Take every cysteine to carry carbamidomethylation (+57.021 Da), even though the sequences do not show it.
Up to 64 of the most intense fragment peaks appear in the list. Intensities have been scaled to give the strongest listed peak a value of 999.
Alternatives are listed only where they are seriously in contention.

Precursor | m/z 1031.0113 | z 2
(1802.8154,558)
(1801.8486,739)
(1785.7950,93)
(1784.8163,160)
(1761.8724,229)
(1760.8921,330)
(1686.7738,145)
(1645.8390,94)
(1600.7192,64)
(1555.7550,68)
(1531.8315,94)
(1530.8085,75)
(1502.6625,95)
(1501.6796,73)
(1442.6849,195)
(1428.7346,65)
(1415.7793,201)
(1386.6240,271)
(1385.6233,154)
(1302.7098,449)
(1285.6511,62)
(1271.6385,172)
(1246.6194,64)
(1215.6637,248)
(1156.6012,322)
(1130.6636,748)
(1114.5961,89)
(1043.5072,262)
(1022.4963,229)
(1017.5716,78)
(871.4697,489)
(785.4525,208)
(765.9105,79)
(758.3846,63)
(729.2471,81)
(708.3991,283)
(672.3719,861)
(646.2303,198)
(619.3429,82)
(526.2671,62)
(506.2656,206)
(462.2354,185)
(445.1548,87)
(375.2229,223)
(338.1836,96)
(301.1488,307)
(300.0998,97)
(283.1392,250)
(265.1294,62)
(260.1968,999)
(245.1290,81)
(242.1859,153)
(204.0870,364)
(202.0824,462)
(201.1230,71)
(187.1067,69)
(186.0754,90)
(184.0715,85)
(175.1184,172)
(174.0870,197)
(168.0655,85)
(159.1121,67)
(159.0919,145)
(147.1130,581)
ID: NSVDDDIGDIRLEIMDLK
Conf.: 99%
PTMs: none
Elemental formula: C86H145N23O33S
Calculated monoisotopic mass: 2060.0096 Da
Explained intensity: 57%
Order not shown by the fragments: N1-S2, G8-D9, R11-E13
Labelled peaks: y2 at 260.1968; y9 at 1130.6636; b16 at 1801.8486; y1 at 147.1130; b2 at 202.0824; y11 at 1302.7098; y15 at 1760.8921; b3 at 301.1488; y12++ at 708.3991; b3-H2O at 283.1392; parent-NH3++ at 1022.4963; y3 at 375.2229; y4 at 506.2656; y12 at 1415.7793; b6 at 646.2303; a2 at 174.0870; b13 at 1442.6849; b16-NH3 at 1784.8163; y2-H2O at 242.1859; b15 at 1686.7738; y14 at 1645.8390; int. VDDD at 445.1548; b2-H2O at 184.0715; y5 at 619.3429; int. IM at 245.1290; y13++ at 765.9105; y8 at 1017.5716; y13 at 1530.8085; int. SV at 187.1067; b14 at 1555.7550; int. SV-CO at 159.1121

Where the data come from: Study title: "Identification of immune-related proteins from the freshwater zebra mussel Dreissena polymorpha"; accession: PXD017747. The sample was taken from Dreissena polymorpha. The sample was digested using trypsin. Run on Q Exactive HF.